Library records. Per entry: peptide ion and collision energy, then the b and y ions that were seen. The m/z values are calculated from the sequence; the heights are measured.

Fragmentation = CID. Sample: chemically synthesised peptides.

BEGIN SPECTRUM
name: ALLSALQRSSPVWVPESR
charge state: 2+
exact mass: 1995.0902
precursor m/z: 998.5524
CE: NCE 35
     Ion m/z       height          ion
--------------------------------------
     391.194            2           y3
     456.282            6           b5
     470.782           21       b9(2+)
     488.246           49           y4
     569.366            5           b6
     572.293            1      y10(2+)
     587.315           18           y5
     612.359            1      b12(2+)
     650.344            4      y11(2+)
     697.424            3           b7
     705.399            5      b13(2+)
     714.373            3      y12(2+)
     754.933            2      b14(2+)
     770.915            5      y13(2+)
     773.394           28           y6
     803.459            2      b15(2+)
     806.434            7      y14(2+)
     849.950            4      y15(2+)
     853.525           20           b8
     867.981            2      b16(2+)
     872.462            3           y7
     906.492           10      y16(2+)
     911.497            3      b17(2+)
     940.557           12           b9
     963.034           12      y17(2+)
     969.515           52           y8
    1027.589           16          b10
    1056.547           29           y9
    1124.642            2          b11
    1143.579           53          y10
    1223.711           31          b12
    1299.680            2          y11
    1409.790           30          b13
    1427.739            2          y12
    1508.858          100          b14
    1540.823            1          y13
    1605.911            2          b15
    1734.954           95          b16
    1821.986           15          b17
END SPECTRUM

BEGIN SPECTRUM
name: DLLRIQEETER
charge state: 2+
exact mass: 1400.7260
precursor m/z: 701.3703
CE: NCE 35
     Ion m/z       height          ion
--------------------------------------
     229.118            2           b2
     342.202            1           b3
     405.209            8           y3
     498.303            5           b4
     530.773            1       y8(2+)
     534.252           12           y4
     587.315            3       y9(2+)
     611.388            2           b5
     643.857          100      y10(2+)
     663.294            4           y5
     739.446            4           b6
     791.353            8           y6
     868.489           13           b7
     904.437           15           y7
     997.531           13           b8
    1098.579            3           b9
    1227.622           13          b10
END SPECTRUM

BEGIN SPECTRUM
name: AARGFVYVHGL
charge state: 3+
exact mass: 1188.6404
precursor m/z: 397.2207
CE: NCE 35
     Ion m/z       height          ion
--------------------------------------
     132.102            4           y1
     143.081            4           b2
     189.123            2           y2
     213.129            3       y4(2+)
     252.140            7       b5(2+)
     294.661           72       y5(2+)
     299.183            5           b3
     301.674           35       b6(2+)
     326.182           10           y3
     344.195           23       y6(2+)
     356.204            3           b4
     383.206           20       b7(2+)
     425.251           38           y4
     432.740            2       b8(2+)
     446.240            2       y8(2+)
     501.269           10       b9(2+)
     503.272           33           b5
     524.290           51       y9(2+)
     529.780            9      b10(2+)
     559.809            8      y10(2+)
     588.314          100           y5
     602.341           39           b6
     687.382            4           y6
     765.404            1           b7
END SPECTRUM

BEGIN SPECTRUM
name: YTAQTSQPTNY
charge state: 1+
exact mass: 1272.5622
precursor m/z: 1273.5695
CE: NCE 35
     Ion m/z       height          ion
--------------------------------------
     464.214            6           b4
     494.225           36           y4
     565.262            8           b5
     622.283           16           y5
     652.294           10           b6
     709.315           10           y6
     780.352          100           b7
     810.363           11           y7
     877.405            3           b8
     938.421           12           y8
     978.453            8           b9
    1009.458           12           y9
    1092.496           31          b10
    1110.506            3          y10
END SPECTRUM

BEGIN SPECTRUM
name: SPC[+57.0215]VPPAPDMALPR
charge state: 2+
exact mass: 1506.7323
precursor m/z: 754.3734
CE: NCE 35
     Ion m/z       height          ion
--------------------------------------
     345.123            6           b3
     444.191           23           b4
     532.781           27      y10(2+)
     541.244            1           b5
     587.333            2           y5
     662.331            2      y12(2+)
     709.334            4           b7
     710.857            2      y13(2+)
     799.413            4           y7
     870.450            2           y8
     967.503            4           y9
    1064.556          100          y10
    1163.624            2          y11
    1236.575            1          b12
END SPECTRUM

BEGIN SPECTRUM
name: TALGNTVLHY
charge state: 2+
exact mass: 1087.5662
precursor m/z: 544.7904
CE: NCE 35
     Ion m/z       height          ion
--------------------------------------
     173.092           23           b2
     182.081            4           y1
     286.176           17           b3
     319.140           12           y2
     343.198            5           b4
     432.224           16           y3
     454.253           21       b9(2+)
     457.241            5           b5
     458.748          100       y8(2+)
     494.267            6       y9(2+)
     531.293           16           y4
     558.288            2           b6
     632.340           15           y5
     657.357            2           b7
     746.383           21           y6
     770.441            3           b8
     803.405           79           y7
     907.500            5           b9
     916.489           78           y8
     987.526            1           y9
END SPECTRUM

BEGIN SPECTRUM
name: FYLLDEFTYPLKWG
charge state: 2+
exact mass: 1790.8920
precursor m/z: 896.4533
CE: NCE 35
     Ion m/z       height          ion
--------------------------------------
     262.119            5           y2
     311.139           10           b2
     390.214           20           y3
     424.223           14           b3
     503.298            3           y4
     537.307            7           b4
     600.350          100           y5
     628.303            1      y10(2+)
     652.334           10           b5
     684.845            3      y11(2+)
     741.387           11      y12(2+)
     763.414           49           y6
     765.898           12      b12(2+)
     781.377           12           b6
     822.919            9      y13(2+)
     858.937           40      b13(2+)
     864.461           32           y7
     928.445            8           b7
    1011.530           26           y8
    1029.493           21           b8
    1140.572           14           y9
    1192.556           79           b9
    1255.599           28          y10
    1289.609            2          b10
    1368.683           17          y11
    1402.693           16          b11
    1481.767           12          y12
    1530.788           39          b12
END SPECTRUM

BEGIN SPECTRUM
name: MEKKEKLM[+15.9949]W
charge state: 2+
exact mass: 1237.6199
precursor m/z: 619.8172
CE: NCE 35
     Ion m/z       height          ion
--------------------------------------
     205.097            2           y1
     261.090           11           b2
     352.133            9           y2
     387.713            4       b6(2+)
     389.185            7           b3
     425.728            2       y6(2+)
     465.217            7           y3
     489.776          100       y7(2+)
     517.280           48           b4
     554.297            7       y8(2+)
     593.312           15           y4
     646.323           13           b5
     722.354           28           y5
     774.418           15           b6
     850.449           43           y6
     887.502           13           b7
     978.544           13           y7
    1034.537            2           b8
END SPECTRUM

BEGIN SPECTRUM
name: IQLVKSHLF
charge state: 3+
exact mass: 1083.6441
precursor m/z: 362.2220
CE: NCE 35
     Ion m/z       height          ion
--------------------------------------
     166.086           17           y1
     242.150           25           b2
     252.134            1       y4(2+)
     279.170            8           y2
     316.182            7       y5(2+)
     335.218            2       b6(2+)
     355.234            6           b3
     403.748           12       b7(2+)
     416.229            2           y3
     422.258          100       y7(2+)
     454.302            3           b4
     460.290           20       b8(2+)
     486.287           73       y8(2+)
     503.261            7           y4
     631.356            5           y5
     730.425            2           y6
END SPECTRUM